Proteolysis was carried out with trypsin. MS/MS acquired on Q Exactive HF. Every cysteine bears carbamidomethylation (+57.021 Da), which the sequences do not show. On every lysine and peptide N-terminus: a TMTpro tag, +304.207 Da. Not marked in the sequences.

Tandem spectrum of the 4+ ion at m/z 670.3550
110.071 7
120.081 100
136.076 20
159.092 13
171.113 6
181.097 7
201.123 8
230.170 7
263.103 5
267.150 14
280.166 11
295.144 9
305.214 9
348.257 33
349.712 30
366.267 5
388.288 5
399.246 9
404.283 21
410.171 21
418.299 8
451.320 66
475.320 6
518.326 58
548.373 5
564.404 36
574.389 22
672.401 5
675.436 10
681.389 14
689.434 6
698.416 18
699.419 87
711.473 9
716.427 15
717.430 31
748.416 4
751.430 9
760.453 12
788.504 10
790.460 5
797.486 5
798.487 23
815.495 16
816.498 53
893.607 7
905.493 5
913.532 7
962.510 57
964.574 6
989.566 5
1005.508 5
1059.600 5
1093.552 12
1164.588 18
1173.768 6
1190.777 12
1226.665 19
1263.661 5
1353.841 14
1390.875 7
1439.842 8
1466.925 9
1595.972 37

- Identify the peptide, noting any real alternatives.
  LGVTDDGMAVATGSWDSFLK
P(correct): 0.99
Next best: -

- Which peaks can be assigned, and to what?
  immonium F (120.081) | immonium W (159.092) | intact tag (305.214) | b1 (418.299) | y1 (451.320) | b2 (475.320) | y2 (564.404) | b3 (574.389) | b4 (675.436) | y3 (711.473) | b5 (790.460) | b6 (905.493) | y5 (913.532) | b7 (962.510) | b8 (1093.552) | b9 (1164.588) | b10 (1263.661)